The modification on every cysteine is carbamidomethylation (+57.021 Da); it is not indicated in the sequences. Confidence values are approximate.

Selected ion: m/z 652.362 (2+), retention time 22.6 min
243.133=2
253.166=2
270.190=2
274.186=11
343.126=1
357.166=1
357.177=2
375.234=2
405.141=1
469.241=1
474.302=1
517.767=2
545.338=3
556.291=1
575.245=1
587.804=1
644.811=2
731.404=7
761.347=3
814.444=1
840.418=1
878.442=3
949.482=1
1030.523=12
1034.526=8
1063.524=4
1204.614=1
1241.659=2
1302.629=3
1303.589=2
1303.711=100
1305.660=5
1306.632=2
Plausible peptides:
1. IRPPGPAPEDVR (confidence 90%)
Modifications: none
Elemental formula: C57H94N18O17
Monoisotopic mass: 1302.7044 Da
Explained intensity: 73%
Cleavages seen: 4 of 11
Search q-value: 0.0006
Protein's organism: Caulobacter vibrioides
Stretches of unproven order: I1-R2, G5-D10, V11-R12
Explained peaks:
parent: 1303.711
b10: 1030.523
y2: 274.186
y10: 1034.526
y10++: 517.767
b2: 270.190
b2-NH3: 253.166
b11-H2O++: 556.291
y8: 840.418
y9++: 469.241
Apparently also in the isolation window: LENAM(+15.99)GEAVISR/2 at m/z 653.33, with b2 243.133, b3 357.177, y3 375.234, y4 474.302, y5 545.338, b5 575.245, y7 731.404, y8 878.442

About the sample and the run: This sample is of Caulobacter vibrioides NA1000 origin. Sample conditions: strain: NA1000; material: whole cells. enzyme=trypsin. The experiment used timsTOF Pro as its mass spectrometer.